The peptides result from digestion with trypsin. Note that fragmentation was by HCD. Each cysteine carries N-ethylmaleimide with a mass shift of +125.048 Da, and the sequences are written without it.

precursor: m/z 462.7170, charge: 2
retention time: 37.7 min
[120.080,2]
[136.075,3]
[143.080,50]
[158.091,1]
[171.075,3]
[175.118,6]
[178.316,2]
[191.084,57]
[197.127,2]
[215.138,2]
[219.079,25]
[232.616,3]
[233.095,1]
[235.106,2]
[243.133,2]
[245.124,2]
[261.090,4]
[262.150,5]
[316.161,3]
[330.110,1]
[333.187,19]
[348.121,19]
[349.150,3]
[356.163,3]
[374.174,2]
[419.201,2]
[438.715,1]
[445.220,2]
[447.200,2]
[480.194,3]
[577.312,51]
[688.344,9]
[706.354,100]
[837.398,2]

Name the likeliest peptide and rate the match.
{"SMELMASR": "99%"}

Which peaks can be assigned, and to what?
y1-NH3 158.091, y1 175.118, a2 191.084, internal-EL-CO 215.138, b2 219.079, y4(2+) 232.616, internal-ME-CO 233.095, internal-EL 243.133, y2-NH3 245.124, internal-ME 261.090, y2 262.150, y3-NH3 316.161, b3-H2O 330.110, y3 333.187, b3 348.121, internal-MEL-H2O 356.163, internal-MEL 374.174, y7(2+) 419.201, y4-NH3 447.200, y5 577.312, y6-H2O 688.344, y6 706.354, y7 837.398